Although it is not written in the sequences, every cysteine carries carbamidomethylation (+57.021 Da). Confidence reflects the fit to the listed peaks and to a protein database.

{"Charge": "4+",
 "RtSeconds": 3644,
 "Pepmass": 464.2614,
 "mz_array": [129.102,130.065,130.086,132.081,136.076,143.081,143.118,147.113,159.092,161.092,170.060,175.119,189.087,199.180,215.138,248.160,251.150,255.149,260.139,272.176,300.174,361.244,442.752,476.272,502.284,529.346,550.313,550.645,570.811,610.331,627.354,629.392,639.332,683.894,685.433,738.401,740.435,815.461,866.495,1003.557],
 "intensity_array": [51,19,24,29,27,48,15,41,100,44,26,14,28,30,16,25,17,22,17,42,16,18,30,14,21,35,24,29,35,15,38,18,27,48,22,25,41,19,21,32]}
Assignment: STWLILHHKVYDLTK
How sure: 99%
Chemical formula: C88H136N22O22
Protein match: Cytochrome b5 (CYB5A, P00167)
Protein positions: 25-39
Organism: Homo sapiens
Fragment assignments:
147.11,y1
248.16,y2
361.24,y3
476.27,y4
639.33,y5
738.40,y6
866.50,y7
1003.56,y8
502.28,y8(2+)
570.81,y9(2+)
627.35,y10(2+)
683.89,y11(2+)
740.44,y12(2+)
189.09,b2
129.10,y1-H2O
130.09,y1-NH3
161.09,a2
215.14,int. LT
251.15,int. LH
136.08,imm. Y
159.09,imm. W

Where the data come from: Source organism: Homo sapiens. Enzyme used for proteolysis: trypsin. Dissociation method: HCD.